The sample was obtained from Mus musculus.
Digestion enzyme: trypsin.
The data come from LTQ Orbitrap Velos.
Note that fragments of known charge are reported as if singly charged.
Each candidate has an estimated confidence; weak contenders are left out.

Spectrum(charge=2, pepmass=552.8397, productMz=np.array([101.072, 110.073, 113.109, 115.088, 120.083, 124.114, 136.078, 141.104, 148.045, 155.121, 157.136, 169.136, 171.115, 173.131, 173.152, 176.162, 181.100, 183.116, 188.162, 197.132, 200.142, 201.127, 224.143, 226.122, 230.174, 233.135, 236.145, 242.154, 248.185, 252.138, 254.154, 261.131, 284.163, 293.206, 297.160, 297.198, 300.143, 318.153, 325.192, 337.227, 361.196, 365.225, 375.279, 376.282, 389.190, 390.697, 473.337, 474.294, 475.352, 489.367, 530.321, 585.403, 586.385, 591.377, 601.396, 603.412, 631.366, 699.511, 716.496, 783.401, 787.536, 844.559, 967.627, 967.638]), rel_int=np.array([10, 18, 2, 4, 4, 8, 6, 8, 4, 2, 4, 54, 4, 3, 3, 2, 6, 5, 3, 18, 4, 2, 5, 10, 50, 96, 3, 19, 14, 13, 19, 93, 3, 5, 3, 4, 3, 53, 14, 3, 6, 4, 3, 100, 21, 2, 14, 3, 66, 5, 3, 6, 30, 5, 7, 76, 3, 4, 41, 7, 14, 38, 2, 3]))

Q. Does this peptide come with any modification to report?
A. Yes (oxidation on M1 and a TMT 6/10/11-plex tag on K8).

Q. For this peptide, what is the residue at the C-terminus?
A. That is lysine (K).

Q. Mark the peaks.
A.
- y1, 376.28
- y2, 475.35
- y3, 603.41
- y4, 716.50
- y5, 787.54
- y6, 844.56
- b2, 261.13
- b3, 318.15
- b4, 389.19
- y3-H2O, 585.40
- y3-NH3, 586.39
- b2-CH4SO, 197.13
- b3-CH4SO, 254.15
- b3-H2O, 300.14
- b4-CH4SO, 325.19
- a2, 233.14
- a4, 361.20
- int(LG), 171.12
- int(IQ), 242.15
- imm(Q), 101.07
- intact tag, 230.17

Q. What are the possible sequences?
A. M[Oxidation]LGAIQVK[TMT6plex] [strong]